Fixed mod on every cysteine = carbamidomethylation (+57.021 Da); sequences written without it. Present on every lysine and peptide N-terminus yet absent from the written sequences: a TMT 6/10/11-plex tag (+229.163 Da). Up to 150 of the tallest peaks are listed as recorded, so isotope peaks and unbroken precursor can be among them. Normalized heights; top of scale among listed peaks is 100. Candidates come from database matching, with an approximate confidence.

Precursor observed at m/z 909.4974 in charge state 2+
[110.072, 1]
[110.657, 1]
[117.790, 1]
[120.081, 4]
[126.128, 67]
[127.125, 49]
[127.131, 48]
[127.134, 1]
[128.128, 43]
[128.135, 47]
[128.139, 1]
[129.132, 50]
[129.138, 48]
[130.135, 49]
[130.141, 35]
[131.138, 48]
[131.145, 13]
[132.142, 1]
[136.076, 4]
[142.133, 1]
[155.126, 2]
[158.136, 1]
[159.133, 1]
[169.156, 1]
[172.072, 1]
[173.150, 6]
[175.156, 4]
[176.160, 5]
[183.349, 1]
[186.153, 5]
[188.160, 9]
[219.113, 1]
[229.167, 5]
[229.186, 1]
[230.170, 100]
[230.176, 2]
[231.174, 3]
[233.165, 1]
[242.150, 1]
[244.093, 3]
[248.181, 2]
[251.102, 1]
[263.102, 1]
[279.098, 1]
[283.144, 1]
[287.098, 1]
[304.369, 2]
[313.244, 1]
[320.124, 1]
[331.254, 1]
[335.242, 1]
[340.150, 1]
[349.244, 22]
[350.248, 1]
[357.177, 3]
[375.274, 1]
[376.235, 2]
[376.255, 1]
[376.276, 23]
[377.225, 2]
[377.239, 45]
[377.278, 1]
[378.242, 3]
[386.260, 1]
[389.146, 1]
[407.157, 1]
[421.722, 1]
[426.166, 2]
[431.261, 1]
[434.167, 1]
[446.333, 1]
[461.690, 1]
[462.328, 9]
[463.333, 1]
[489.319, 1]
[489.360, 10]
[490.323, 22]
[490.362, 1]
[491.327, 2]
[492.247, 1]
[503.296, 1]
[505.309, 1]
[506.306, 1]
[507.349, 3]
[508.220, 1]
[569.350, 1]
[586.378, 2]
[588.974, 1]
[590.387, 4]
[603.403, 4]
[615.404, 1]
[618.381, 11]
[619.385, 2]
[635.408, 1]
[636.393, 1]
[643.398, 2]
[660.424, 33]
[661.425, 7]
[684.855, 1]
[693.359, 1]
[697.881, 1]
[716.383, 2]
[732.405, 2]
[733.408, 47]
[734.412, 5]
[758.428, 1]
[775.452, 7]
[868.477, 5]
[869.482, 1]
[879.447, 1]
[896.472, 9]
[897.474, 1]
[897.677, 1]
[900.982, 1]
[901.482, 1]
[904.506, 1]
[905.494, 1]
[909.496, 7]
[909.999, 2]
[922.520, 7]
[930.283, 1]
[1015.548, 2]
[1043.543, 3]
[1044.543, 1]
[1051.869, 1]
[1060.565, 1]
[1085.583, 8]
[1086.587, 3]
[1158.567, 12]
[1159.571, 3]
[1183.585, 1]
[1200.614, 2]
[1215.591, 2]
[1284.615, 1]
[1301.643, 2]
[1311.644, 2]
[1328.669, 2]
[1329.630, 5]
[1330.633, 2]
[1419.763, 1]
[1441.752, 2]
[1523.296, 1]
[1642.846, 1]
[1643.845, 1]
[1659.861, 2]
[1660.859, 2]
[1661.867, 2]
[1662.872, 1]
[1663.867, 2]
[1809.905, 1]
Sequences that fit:
#1 FLQDYFDGNLK (99%)
Mass error: +2.0 ppm | Matched intensity: 90% | Backbone bonds with an ion: 10 of 10 | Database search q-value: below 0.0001 | Source protein: Protein disulfide-isomerase A3 (PDIA3, P30101)
Peaks accounted for: 120.081 = immonium F, 126.128 = reporter, 127.125 = reporter, 127.131 = reporter, 127.134 = reporter, 128.128 = reporter, 128.135 = reporter, 128.139 = reporter, 129.132 = reporter, 129.138 = reporter, 130.135 = reporter, 130.141 = reporter, 131.138 = reporter, 131.145 = reporter, 132.142 = reporter 13C, 136.076 = immonium Y, 172.072 = internal GN, 230.170 = whole tag, 231.174 = whole tag 13C, 242.150 = internal LQ, 244.093 = internal QD, 251.102 = internal DY-CO, 263.102 = internal FD, 279.098 = internal DY, 287.098 = internal DGN, 320.124 = internal FDG, 349.244 = a1, 350.248 = a1 13C, 357.177 = internal LQD, 376.276 = y1, 377.239 = b1, 377.278 = y1 13C, 378.242 = b1 13C, 407.157 = internal QDY, 426.166 = internal DYF, 434.167 = internal FDGN, 462.328 = a2, 463.333 = a2 13C, 489.360 = y2, 490.323 = b2, 490.362 = y2 13C, 491.327 = b2 13C, 586.378 = y3-NH3, 590.387 = a3, 603.403 = y3, 618.381 = b3, 619.385 = b3 13C, 643.398 = y4-NH3, 660.424 = y4, 661.425 = y4 13C, 716.383 = b4-NH3, 733.408 = b4, 734.412 = b4 13C, 758.428 = y5-NH3, 775.452 = y5, 868.477 = a5, 869.482 = a5 13C, 879.447 = b5-NH3, 896.472 = b5, 897.474 = b5 13C, 900.982 = precursor-NH3^2, 901.482 = precursor-NH3^2 13C, 904.506 = y6-H2O, 905.494 = y6-NH3, 909.496 = precursor^2, 909.999 = precursor^2 13C, 922.520 = y6, 1015.548 = a6, 1043.543 = b6, 1044.543 = b6 13C, 1085.583 = y7, 1086.587 = y7 13C, 1158.567 = b7, 1159.571 = b7 13C, 1183.585 = y8-NH3, 1200.614 = y8, 1215.591 = b8, 1301.643 = a9, 1328.669 = y9, 1329.630 = b9, 1330.633 = b9 13C, 1441.752 = y10

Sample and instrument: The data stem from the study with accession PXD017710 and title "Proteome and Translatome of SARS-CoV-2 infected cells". Organism(s): Homo sapiens. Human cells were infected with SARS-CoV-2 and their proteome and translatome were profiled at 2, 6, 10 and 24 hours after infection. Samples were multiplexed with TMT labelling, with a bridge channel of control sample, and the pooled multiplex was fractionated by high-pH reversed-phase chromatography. Sample conditions: run type: fraction series; material: cells; fraction: 6. The protease used was trypsin. Spectra from Q Exactive HF, fragmentation method HCD.